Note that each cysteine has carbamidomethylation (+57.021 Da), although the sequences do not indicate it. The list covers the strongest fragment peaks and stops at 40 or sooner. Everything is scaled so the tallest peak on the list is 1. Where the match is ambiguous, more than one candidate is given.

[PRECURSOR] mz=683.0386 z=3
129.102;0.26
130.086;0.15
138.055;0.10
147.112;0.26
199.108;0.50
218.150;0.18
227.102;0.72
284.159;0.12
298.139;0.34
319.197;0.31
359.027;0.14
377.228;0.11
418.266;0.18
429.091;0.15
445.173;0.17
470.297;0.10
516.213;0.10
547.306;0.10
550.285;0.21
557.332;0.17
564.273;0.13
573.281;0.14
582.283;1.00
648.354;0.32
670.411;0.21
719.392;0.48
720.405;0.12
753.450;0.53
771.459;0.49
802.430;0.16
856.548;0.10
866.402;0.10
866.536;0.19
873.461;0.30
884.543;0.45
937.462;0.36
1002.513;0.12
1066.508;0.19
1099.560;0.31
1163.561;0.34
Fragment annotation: 129.102: y1-H2O | 130.086: y1-NH3 | 147.112: y1 | 199.108: int PE-CO | 218.150: y2 | 227.102: int PE | 298.139: int PEA | 319.197: y3 | 377.228: b7-H2O(2+) | 418.266: y4 | 445.173: int PEAM[+15.9949] | 470.297: b4 | 516.213: int PEAM[+15.9949]A | 547.306: y5 | 550.285: y11-CH4SO(2+) | 557.332: b5 | 573.281: y11-H2O(2+) | 582.283: y11(2+) | 648.354: y6 | 670.411: b6 | 719.392: y7 | 753.450: b7-H2O | 771.459: b7 | 802.430: y8-CH4SO | 856.548: a8 | 866.536: b8-H2O | 873.461: y9-CH4SO | 884.543: b8 | 937.462: y9 | 1002.513: y10-CH4SO | 1066.508: y10 | 1099.560: y11-CH4SO | 1163.561: y11
First choice: KLDLSLTIPEAM[+15.9949]ATEVTAK, probability 99%
PTMs: oxidation on M12 | Elemental formula: C89H155N21O31S | Calculated monoisotopic mass: 2046.0919 Da | Mass error: +1.0 ppm | Share of listed intensity explained: 92% | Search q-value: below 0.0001 | Observed mass: 2046.094 Da | Stretches of unproven order: K1-L4, A11-M12

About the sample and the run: Proteins were subjected to digestion with trypsin. Peptides were fragmented with HCD and the spectra were recorded on Q Exactive.